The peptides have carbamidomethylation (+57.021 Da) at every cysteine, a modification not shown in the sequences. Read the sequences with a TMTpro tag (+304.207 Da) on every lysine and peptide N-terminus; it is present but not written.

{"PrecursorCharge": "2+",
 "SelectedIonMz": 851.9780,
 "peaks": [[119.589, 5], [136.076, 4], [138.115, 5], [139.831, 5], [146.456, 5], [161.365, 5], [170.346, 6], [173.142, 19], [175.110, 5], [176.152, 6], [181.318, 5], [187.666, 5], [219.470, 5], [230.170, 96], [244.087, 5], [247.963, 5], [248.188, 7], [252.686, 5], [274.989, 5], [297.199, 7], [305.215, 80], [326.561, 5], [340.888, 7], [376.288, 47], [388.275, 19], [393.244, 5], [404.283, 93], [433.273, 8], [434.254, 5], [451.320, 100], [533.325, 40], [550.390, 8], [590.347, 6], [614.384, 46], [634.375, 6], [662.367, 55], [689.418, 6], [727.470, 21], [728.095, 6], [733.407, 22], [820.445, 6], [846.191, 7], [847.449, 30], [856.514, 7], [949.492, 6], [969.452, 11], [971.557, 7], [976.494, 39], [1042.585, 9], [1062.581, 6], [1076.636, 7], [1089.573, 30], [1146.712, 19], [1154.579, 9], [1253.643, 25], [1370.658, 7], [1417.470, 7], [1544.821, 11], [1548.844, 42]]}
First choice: VEEANELYK
Posterior probability: 99%
Mods: only the fixed ones; Formula: C64[13C]14H125N13[15N]4O24; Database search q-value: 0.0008; Taxon: Homo sapiens; Precursor neutral mass: 1701.941 Da; Order taken from the database: none
Ion assignments: {"451.320": "y_1", "404.283": "b_1", "305.215": "whole tag", "662.367": "b_3", "376.288": "a_1", "614.384": "y_2", "533.325": "b_2", "976.494": "b_6", "1089.573": "b_7", "847.449": "b_5", "733.407": "b_4", "727.470": "y_3", "856.514": "y_4", "634.375": "a_3", "136.076": "immonium Y"}

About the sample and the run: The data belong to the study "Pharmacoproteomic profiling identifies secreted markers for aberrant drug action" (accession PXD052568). Sample from Homo sapiens. Secretome or cell samples prepared by SP3 with trypsin/LysC digestion, TMT or TMTpro labelling, and high-pH reversed-phase fractionation. Nano-LC C18 (50 cm) separation, data-dependent HCD on Q Exactive or Orbitrap Fusion Lumos. The sample: strain: HepaRG. The protein sample was treated with trypsin for digestion.